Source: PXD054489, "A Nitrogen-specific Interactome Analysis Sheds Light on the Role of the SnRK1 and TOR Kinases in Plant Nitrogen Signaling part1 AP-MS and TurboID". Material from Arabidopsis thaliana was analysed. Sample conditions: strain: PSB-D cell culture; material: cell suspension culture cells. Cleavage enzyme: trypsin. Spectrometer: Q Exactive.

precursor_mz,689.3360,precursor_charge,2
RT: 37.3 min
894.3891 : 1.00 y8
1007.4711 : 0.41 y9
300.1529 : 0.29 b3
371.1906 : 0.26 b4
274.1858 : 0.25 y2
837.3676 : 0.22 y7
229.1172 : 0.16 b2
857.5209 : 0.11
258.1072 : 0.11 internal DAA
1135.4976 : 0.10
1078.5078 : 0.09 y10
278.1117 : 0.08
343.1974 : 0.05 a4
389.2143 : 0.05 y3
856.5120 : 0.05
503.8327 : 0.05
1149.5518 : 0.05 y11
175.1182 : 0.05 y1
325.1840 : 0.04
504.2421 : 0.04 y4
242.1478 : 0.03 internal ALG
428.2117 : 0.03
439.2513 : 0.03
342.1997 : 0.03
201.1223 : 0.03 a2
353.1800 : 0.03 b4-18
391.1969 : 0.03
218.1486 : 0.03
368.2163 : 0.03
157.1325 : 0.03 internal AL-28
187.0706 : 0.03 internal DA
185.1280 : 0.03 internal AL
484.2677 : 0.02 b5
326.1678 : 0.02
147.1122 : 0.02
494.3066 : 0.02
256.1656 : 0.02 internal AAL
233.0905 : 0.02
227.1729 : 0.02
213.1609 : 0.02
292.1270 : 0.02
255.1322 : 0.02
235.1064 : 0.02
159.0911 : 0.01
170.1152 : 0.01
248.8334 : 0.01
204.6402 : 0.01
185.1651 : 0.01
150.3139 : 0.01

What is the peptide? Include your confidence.
- LDAALGFGEDDVR	secure, 99%